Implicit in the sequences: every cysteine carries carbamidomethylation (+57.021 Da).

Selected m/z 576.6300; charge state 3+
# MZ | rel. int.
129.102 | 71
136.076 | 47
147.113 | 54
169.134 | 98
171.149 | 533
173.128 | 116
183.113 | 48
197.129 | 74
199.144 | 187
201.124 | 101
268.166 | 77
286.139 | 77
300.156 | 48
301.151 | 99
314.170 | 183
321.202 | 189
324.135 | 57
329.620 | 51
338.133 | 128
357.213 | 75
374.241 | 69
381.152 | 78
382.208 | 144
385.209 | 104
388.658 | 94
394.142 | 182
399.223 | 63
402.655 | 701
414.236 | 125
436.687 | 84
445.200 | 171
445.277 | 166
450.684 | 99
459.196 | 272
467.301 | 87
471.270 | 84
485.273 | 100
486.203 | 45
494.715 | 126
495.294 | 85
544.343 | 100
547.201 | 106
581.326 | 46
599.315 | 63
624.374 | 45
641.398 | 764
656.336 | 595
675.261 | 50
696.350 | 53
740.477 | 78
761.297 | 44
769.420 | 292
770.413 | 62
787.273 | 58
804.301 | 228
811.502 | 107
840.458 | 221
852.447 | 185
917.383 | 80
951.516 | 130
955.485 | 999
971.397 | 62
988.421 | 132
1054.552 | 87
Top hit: [Carbamyl]-NHDHQEIAVPVANLK 90%
Molecular formula: C74H118N24O24
Precursor error: -4.0 ppm
Share of listed intensity explained: 48%
Bond coverage: 10 of 14
From protein: Nucleoplasmin-3 (NPM3, O75607)
Location: 88-102
Species: Homo sapiens
Observed mass: 1726.868 Da
Residues the ladder does not order: N1-H4, N13-L14
Peaks accounted for: y1-H2O (129.102), y1 (147.113), int VP-CO (169.134), int VP (197.129), int AVP (268.166), int EIA (314.170), y6^2+ (321.202), b5-NH3^2+ (329.620), b5^2+ (338.133), y3-NH3 (357.213), y3 (374.241), int DHQ (381.152), int PVAN (382.208), b6-NH3^2+ (394.142), b6^2+ (402.655), y4 (445.277), b7-NH3^2+ (450.684), b7^2+ (459.196), b8-NH3^2+ (486.203), b8^2+ (494.715), int PVANL (495.294), y5 (544.343), b4 (547.201), y6-NH3 (624.374), y6 (641.398), b5 (675.261), b6-NH3 (787.273), b6 (804.301), y8 (811.502), b7 (917.383), b8-NH3 (971.397), b8 (988.421)

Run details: Origin (species): Homo sapiens. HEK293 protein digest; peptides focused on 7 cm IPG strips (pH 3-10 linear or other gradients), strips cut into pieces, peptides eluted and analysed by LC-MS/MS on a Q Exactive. Sample details: run type: fraction series; strain: HEK293; material: cells; dose: 25 µg peptide; fraction: 03. Cleavage enzyme: trypsin. Fragmentation was carried out by HCD.